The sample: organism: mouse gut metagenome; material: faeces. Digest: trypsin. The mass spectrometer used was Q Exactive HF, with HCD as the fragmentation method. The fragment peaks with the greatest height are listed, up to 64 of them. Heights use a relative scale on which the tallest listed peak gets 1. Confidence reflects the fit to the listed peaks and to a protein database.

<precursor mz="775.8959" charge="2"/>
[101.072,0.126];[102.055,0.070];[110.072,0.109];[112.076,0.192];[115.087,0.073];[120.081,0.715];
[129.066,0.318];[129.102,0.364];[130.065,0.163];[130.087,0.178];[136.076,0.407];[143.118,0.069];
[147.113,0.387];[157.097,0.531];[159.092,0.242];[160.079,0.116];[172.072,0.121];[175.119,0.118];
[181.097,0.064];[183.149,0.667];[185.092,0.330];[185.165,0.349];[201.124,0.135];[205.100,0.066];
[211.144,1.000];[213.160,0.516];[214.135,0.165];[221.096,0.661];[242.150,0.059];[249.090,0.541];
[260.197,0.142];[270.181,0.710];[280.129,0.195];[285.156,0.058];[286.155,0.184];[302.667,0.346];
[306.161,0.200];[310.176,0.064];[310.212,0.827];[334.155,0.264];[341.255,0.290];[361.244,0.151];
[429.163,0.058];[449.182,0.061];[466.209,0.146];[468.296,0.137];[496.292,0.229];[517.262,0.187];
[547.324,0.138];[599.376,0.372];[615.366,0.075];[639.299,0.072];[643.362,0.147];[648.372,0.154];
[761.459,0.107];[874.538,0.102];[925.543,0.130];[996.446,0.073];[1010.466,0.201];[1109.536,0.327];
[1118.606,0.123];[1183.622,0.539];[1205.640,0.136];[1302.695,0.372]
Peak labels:
147.11	y1
260.20	y2
361.24	y3
547.32	y4
648.37	y5
761.46	y6
874.54	y7
1118.61	y9
1205.64	y10
1302.70	y11
249.09	b2
129.10	y1-18
130.09	y1-17
185.09	b2-64
221.10	a2
429.16	internal PSED
102.06	Imm-E
159.09	Imm-W
Putative peptide: M[Oxidation]TPSEDLLTWTLK
Assignment confidence: 99%
Formula: C69H111N15O23S
Theoretical neutral mass: 1549.7698 Da
Precursor mass error: +4.8 ppm
Share of listed intensity explained: 26%
Backbone bonds with an ion: 10 of 12
Measured neutral mass: 1549.777 Da
Order not shown by the fragments: M1-T2, E5-D6